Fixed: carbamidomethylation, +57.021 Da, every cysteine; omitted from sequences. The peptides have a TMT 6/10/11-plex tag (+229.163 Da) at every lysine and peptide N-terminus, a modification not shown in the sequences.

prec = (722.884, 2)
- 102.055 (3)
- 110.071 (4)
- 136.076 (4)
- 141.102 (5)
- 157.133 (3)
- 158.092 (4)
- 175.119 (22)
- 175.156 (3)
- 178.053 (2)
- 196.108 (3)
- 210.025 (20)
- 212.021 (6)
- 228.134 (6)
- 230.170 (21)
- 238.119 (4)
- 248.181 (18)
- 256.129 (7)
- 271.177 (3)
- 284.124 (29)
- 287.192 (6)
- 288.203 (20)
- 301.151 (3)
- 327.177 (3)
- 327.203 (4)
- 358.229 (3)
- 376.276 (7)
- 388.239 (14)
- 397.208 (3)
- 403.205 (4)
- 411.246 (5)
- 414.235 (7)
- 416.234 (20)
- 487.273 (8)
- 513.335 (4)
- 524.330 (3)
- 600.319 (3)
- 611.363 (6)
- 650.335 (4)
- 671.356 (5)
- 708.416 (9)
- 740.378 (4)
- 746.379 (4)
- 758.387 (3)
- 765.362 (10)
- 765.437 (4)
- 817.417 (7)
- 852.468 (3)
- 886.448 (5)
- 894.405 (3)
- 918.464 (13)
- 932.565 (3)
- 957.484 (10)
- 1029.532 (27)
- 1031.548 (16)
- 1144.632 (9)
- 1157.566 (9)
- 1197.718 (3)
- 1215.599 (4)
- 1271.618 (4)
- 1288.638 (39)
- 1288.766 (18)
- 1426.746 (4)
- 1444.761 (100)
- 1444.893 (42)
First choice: GEPSASQAAELR (99%)
Modified residues: only the fixed ones | Molecular formula: C57[13C]4H102N17[15N]O22 | Calculated mass: 1443.7521 Da | Share of listed intensity explained: 45% | Bonds covered: 9 of 11
Annotation: 175.119: y1 | 288.203: y2 | 1029.532: y10 | 287.192: b1 | 416.234: b2 | 600.319: b4 | 671.356: b5 | 758.387: b6 | 886.448: b7 | 957.484: b8 | 1157.566: b10 | 158.092: y1-17 | 271.177: y2-17 | 740.378: b6-18 | 388.239: a2 | 1444.761: prec | 238.119: internal PSA-18 | 256.129: internal PSA | 102.055: imm(E) | 230.170: cleaved tag

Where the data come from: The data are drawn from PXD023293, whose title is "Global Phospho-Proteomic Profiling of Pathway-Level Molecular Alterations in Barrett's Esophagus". Origin (species): Homo sapiens. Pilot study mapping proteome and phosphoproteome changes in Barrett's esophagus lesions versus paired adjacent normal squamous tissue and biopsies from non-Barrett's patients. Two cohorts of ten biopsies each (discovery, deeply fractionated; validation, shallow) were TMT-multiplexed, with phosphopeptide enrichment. Recorded for this sample: material: esophageal biopsy; multiplexed: Barrett's esophagus, paired adjacent normal and non-Barrett's control biopsies. Proteins were cut into peptides with trypsin. The spectra were recorded on Q Exactive HF-X. Where isotope peaks gave a fragment's charge, it was converted to its singly charged m/z.